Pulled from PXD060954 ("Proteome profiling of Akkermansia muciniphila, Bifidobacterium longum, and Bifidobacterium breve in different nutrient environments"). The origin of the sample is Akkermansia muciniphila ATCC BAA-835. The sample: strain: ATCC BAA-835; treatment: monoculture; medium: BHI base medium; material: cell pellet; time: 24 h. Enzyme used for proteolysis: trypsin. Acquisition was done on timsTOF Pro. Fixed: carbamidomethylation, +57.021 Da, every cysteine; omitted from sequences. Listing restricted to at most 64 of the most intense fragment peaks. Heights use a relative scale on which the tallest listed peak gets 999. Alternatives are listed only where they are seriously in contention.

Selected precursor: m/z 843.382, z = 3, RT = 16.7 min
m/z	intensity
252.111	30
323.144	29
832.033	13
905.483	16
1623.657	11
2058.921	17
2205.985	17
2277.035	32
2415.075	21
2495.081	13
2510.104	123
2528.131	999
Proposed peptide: NHAFGEQNYYFDHPNTIGFTR
Reliability: low, 60%
Neutral mass: 2527.124 Da
Labelled peaks: 252.111 b2, 323.144 b3, 905.483 y8, 1623.657 b13, 2058.921 y17, 2205.985 y18, 2277.035 y19, 2528.131 p